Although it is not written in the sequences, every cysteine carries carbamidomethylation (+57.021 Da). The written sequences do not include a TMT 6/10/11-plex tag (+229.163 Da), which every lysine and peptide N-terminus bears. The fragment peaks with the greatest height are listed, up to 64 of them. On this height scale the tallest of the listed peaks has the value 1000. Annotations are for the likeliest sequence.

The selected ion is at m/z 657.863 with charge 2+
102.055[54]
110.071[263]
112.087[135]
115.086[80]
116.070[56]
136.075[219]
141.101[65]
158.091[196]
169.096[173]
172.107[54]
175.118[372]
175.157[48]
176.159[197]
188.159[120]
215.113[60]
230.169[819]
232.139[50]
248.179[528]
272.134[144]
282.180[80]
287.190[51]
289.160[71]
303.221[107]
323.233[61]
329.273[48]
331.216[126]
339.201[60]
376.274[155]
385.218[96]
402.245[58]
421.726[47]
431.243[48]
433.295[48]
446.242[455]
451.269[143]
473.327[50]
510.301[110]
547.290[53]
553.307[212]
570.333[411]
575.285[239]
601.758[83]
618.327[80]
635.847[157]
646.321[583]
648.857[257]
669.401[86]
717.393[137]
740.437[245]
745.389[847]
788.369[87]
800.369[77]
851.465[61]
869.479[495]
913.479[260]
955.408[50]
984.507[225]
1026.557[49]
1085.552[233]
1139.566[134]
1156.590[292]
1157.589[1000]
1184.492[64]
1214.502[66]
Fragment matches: y_1 +R at 175.118; y_2 +G at 232.139; y_3 +G at 289.160; y_4 +L at 402.245; y_6 +PA at 570.333; y_7 +V at 669.401; y_8 +A at 740.437; y_9 +E at 869.479; y_10 +D at 984.507; b_1 +T at 331.216; b_2 +D at 446.242; b_3 +E at 575.285; b_4 +A at 646.321; b_5 +V at 745.389; b_7 +PA at 913.479; b_8 +L at 1026.557; y_1-NH3 at 158.091; y_2-NH3 at 215.113; y_3-NH3 at 272.134; y_4-NH3 at 385.218; y_6-NH3 at 553.307; y_9-H2O at 851.465; a_1 at 303.221; a_3 at 547.290; a_4 at 618.327; a_5 at 717.393; precursor-H2O 2+ at 648.857; int(PA-CO) at 141.101; int(PA) at 169.096; int(PAL) at 282.180; int(AVPA) at 339.201; imm E at 102.055; imm R-NH3 at 112.087; intact tag at 230.169
Putative peptide: TDEAVPALGGR, almost certain
Modifications: only the fixed ones | Calculated mass: 1313.7142 Da | Explained intensity: 62% | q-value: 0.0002 | Source protein: Nicotinate phosphoribosyltransferase (NEMVEDRAFT_v1g89511, A7RQ43) | Position in protein: 443-453 | Taxon: Nematostella vectensis | Neutral mass: 1313.711 Da | Order taken from the database: P6-A7

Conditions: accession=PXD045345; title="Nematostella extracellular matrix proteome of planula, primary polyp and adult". Species of origin: Nematostella vectensis. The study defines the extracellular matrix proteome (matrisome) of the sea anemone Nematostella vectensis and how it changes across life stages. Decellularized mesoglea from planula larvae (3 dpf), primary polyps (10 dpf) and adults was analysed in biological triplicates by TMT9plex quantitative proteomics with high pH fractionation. Recorded for this sample: material: decellularized mesoglea (extracellular matrix). The proteins underwent trypsin digestion. Acquired on Q Exactive.